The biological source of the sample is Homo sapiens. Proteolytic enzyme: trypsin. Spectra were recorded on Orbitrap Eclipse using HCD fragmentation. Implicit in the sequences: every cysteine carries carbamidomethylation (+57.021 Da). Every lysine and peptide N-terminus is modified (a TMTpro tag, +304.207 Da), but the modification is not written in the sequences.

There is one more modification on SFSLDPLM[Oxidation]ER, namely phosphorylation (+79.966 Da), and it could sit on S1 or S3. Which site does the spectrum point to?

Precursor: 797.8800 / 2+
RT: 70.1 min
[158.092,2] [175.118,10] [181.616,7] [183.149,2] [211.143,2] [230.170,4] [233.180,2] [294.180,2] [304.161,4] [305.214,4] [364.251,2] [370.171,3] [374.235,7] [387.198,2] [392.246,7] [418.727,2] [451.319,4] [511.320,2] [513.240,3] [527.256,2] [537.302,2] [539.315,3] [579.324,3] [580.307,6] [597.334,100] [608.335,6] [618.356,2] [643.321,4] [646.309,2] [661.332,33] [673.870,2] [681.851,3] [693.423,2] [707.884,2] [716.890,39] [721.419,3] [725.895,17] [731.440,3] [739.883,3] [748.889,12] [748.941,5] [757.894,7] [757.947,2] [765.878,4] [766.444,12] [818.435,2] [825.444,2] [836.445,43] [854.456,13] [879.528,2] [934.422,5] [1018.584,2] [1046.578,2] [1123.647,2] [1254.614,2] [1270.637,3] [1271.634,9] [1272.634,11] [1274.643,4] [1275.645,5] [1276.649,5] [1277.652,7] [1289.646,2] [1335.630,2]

The fragment evidence, b1 at 392.246 and b2 at 539.315, agrees with S3 but not with S1. So it is S3: SFS[Phospho]LDPLM[Oxidation]ER.

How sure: 99%
Assigned peaks:
- 158.092: y1-NH3
- 175.118: y1
- 304.161: y2
- 305.214: intact tag
- 364.251: a1
- 387.198: y3-CH4SO
- 392.246: b1
- 511.320: a2
- 539.315: b2
- 597.334: y5-CH4SO
- 608.335: b3-H3PO4
- 643.321: y5-H2O
- 661.332: y5
- 721.419: b4-H3PO4
- 748.889: parent-H3PO4²⁺
- 765.878: parent-CH4SO²⁺
- 825.444: y7-CH4SO
- 836.445: b5-H3PO4
- 934.422: b5
- 1046.578: b7-H3PO4